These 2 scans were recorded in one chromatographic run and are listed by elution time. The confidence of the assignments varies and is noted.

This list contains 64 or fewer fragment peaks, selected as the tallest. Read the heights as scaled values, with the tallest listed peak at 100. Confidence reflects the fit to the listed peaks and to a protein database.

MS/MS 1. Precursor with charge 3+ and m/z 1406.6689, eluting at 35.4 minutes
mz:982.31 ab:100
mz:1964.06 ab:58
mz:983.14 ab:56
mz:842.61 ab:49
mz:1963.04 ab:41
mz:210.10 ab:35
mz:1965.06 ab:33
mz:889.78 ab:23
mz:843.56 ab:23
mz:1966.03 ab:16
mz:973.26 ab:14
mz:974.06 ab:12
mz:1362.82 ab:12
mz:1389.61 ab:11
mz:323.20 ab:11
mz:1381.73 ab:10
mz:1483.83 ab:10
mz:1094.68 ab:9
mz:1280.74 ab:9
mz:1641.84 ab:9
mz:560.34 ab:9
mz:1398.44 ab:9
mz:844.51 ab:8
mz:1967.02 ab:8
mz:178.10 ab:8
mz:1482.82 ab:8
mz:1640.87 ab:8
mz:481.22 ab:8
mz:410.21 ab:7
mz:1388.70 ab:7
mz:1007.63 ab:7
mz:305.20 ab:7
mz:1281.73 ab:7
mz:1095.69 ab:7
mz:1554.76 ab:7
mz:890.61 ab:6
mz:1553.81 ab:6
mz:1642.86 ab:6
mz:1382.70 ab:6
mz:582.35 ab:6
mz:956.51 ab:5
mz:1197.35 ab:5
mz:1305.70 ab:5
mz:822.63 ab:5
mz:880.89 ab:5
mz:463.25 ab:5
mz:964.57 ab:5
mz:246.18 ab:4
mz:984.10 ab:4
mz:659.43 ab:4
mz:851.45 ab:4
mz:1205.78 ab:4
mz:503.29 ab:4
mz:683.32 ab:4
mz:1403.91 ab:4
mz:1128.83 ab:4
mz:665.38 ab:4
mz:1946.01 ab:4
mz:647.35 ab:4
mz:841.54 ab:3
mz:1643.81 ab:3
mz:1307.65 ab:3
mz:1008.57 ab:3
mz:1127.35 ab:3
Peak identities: no assignments
Sequences that fit: unidentified

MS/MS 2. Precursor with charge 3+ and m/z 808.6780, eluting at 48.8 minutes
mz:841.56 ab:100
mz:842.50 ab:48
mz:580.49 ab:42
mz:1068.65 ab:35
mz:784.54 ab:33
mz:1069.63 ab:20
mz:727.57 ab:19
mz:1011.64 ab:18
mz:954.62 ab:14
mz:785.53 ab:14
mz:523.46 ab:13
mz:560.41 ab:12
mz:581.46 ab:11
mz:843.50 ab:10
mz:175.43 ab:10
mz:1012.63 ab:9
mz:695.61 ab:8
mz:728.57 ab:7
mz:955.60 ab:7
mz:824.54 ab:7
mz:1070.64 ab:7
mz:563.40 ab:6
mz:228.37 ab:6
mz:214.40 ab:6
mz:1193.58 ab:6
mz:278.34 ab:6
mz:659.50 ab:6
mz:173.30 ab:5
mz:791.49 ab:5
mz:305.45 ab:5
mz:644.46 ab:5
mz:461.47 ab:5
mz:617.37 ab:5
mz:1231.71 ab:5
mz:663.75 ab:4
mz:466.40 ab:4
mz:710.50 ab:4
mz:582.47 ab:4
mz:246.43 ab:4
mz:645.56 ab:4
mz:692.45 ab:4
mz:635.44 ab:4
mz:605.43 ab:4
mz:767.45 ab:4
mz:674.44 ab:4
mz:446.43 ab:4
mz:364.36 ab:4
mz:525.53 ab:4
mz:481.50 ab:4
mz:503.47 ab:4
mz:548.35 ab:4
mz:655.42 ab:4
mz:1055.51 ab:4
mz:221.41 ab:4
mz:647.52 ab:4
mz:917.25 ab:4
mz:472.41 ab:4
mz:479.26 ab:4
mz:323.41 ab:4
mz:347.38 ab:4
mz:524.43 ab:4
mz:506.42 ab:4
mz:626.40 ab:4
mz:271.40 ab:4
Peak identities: no assignments
Sequences that fit: unidentified

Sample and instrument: The material is from Trypanosoma brucei. The study asks how the organizer protein RESC14 shapes protein interactions within the RNA editing substrate binding complex in Trypanosoma brucei mitochondria. RESC6 and RESC8 were TurboID-tagged in a RESC14 RNAi background, biotinylated mitochondrial proteins were pulled down with streptavidin, and the parental 29-13 cells served as the negative control. Sample details: strain: procyclic form 29-13; material: mitochondrial extract; extract: streptavidin pulldown of biotinylated proteins; genotype: RESC8-TurboID, RESC14 RNAi. Proteolysis: trypsin. Fragmentation: HCD; instrument: Orbitrap Fusion Lumos. MS2 resolution: low (0.5 m/z tolerance).